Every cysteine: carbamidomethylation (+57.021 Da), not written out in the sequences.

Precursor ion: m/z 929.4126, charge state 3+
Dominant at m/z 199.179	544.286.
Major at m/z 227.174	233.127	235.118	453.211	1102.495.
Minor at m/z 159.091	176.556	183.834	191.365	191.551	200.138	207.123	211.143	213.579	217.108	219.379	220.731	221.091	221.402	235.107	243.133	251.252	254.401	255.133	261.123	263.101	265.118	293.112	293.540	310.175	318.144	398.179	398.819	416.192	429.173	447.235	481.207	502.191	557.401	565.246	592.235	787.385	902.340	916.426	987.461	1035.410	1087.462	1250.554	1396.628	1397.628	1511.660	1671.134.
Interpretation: LLEPYGYYEFDFFDAEGWPHYK [good, 90%]
PTMs: none
Mass error: -7.8 ppm
Intensity explained: 69%
From protein: Uncharacterized protein (Fjoh_0770, A5FLW3)
Protein positions: 65-86
Taxon: Flavobacterium johnsoniae
Fragment annotation: 159.091 Imm-W, 199.179 a2, 207.123 internal PH-CO, 221.091 internal YG, 227.174 b2, 233.127 internal PY-CO, 235.107 internal FD-CO, 235.118 internal PH, 243.133 internal LE, 261.123 internal PY, 263.101 internal FD, 265.118 internal YE-CO, 293.112 internal YE, 310.175 y2, 318.144 internal PYG, 398.179 internal PHY, 447.235 y3, 481.207 internal PYGY, 544.286 y4, 787.385 y6, 916.426 y7, 987.461 y8, 1102.495 y9, 1396.628 y11, 1397.628 y11 iso1, 1511.660 y12

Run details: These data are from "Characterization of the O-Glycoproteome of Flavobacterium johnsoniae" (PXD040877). The specimen is from Flavobacterium johnsoniae UW101. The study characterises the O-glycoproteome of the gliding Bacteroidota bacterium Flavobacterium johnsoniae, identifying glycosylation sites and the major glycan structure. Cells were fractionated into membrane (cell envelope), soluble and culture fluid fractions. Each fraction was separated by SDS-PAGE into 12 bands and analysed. The sample: strain: UW101; material: soluble fraction; extract: SDS-PAGE gel bands, trypsin digest. The digestion used trypsin. Analysis was carried out on Orbitrap Fusion Lumos.